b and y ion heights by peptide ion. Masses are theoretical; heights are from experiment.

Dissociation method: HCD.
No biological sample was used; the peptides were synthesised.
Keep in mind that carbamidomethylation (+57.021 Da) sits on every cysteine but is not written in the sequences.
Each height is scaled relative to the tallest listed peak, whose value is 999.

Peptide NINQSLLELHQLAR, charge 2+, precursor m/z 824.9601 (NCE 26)
175.1190	113	y1
228.1343	276	b2
246.1561	117	y2
342.1772	91	b3
359.2401	99	y3
470.2358	124	b4
487.2987	242	y4
490.2878	17	y8(2+)
546.8298	18	y9(2+)
557.2678	124	b5
590.3458	44	y10(2+)
624.3576	440	y5
654.3751	89	y11(2+)
670.3519	79	b6
702.3857	55	b12(2+)
711.3966	999	y12(2+)
737.4417	324	y6
767.9387	156	y13(2+)
783.4359	62	b7
866.4843	493	y7
912.4785	69	b8
979.5684	588	y8
1025.5626	52	b9
1092.6523	375	y9
1162.6215	106	b10
1179.6844	533	y10
1290.6801	107	b11
1307.7430	228	y11
1403.7642	67	b12
1421.7859	366	y12
1474.8013	67	b13

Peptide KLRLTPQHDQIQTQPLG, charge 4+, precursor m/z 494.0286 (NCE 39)
189.1234	69	y2
242.1863	14	b2
286.1761	190	y3
306.7132	11	b5(2+)
363.8770	54	b9(3+)
398.2874	19	b3
406.5632	254	b10(3+)
419.2689	17	b7(2+)
444.2578	65	b11(3+)
486.9440	28	b12(3+)
487.7983	76	b8(2+)
520.6266	61	b13(3+)
545.3118	392	b9(2+)
609.3411	999	b10(2+)
612.4191	68	b5
665.8831	573	b11(2+)
729.9124	231	b12(2+)
780.4363	27	b13(2+)
837.5305	72	b7
974.5894	13	b8
1089.6163	33	b9

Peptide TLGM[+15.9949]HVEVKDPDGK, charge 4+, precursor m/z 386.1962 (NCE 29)
147.1128	212	y1
204.1343	848	y2
208.6106	141	y4(2+)
215.1390	137	b2
319.1612	140	y3
330.1716	74	y6(2+)
375.1963	93	y10(3+)
379.7058	127	y7(2+)
416.2140	999	y4
424.2081	33	y11(3+)
443.2152	182	y12(3+)
444.2271	24	y8(2+)
480.9099	22	y13(3+)
493.7613	72	y9(2+)
531.2409	315	y5
562.2908	275	y10(2+)
659.3359	155	y6
664.3192	77	y12(2+)
758.4043	64	y7
887.4469	116	y8
986.5153	28	y9

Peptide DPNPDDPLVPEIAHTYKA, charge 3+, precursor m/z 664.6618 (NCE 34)
213.0870	278	b2
218.1499	204	y2
327.1299	149	b3
345.6821	26	y6(2+)
381.2133	68	y3
424.1827	92	b4
482.2609	159	y4
515.2719	775	y9(2+)
539.2096	264	b5
619.3198	221	y5
621.3481	39	y11(2+)
654.2366	484	b6
690.3569	195	y6
751.2893	237	b7
803.4410	200	y7
833.4278	37	y15(2+)
864.3734	375	b8
932.4836	142	y8
963.4418	110	b9
1029.5364	999	y9
1128.6047	71	y10